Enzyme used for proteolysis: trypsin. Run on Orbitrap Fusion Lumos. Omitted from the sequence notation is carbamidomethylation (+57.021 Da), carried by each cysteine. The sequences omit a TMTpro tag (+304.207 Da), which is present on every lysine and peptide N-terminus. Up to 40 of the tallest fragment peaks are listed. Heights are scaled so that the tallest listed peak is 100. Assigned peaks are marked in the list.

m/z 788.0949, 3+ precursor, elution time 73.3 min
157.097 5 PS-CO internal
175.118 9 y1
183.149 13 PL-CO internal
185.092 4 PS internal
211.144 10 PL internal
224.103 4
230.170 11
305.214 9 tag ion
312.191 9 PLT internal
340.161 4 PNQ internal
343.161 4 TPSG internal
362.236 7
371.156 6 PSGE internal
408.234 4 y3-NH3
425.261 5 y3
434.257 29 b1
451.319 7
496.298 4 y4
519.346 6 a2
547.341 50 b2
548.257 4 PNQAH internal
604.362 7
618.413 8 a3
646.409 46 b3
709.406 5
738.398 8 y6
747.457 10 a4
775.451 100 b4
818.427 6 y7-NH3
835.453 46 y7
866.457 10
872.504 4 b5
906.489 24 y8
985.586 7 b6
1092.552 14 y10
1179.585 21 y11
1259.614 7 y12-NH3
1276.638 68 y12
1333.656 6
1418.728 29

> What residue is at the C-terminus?
R (arginine).

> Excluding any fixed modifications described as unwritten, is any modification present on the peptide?
Modifications to report: none.

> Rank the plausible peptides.
ELVEPLTPSGEAPNQAHLR
Assignment confidence: 99%
Lower-ranked matches: n/a

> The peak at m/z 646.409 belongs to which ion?
m/z 646.409 = b3; the first 3 residues (ELV), charge 1+.